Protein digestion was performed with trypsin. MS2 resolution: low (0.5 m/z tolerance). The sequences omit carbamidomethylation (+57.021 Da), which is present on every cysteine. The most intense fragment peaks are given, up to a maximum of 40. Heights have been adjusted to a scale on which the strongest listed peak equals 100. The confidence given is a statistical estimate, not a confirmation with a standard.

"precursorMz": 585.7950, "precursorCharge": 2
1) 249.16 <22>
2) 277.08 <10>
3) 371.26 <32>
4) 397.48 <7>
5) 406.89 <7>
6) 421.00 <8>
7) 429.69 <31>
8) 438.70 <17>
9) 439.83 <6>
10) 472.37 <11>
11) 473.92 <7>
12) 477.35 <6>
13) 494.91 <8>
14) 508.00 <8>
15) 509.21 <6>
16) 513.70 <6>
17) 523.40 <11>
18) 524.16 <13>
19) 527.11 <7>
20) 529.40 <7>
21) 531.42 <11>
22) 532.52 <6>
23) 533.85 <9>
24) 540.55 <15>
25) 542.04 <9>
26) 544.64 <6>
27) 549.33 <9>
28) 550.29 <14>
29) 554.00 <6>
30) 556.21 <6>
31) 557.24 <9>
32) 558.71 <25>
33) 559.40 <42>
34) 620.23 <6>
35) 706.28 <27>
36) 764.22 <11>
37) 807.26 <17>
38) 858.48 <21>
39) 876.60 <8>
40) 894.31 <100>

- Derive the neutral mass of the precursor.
  1169.575 Da, obtained as 2 × (m/z − 1.00728).

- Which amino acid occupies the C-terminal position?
  Arginine (R).

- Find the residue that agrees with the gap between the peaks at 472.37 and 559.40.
  The spacing comes out at 87.03. That corresponds to serine (S), residue mass 87.03.

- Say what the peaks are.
  371.26  y3
472.37  y4
559.40  y5
706.28  y6
807.26  y7
894.31  y8
529.40  y9++
277.08  b2
249.16  a2

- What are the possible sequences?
  LYSTM(+15.99)STPVR - 99%

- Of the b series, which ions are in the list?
  b2.

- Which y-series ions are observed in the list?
  y3, y4, y5, y6, y7, y8 and y9.

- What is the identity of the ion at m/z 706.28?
  At m/z 706.28 the ion is y6, which denotes the last 6 residues (MSTPVR), charge 1+.

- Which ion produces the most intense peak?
  The m/z 894.31 peak is y8, meaning the last 8 residues (STMSTPVR), charge 1+.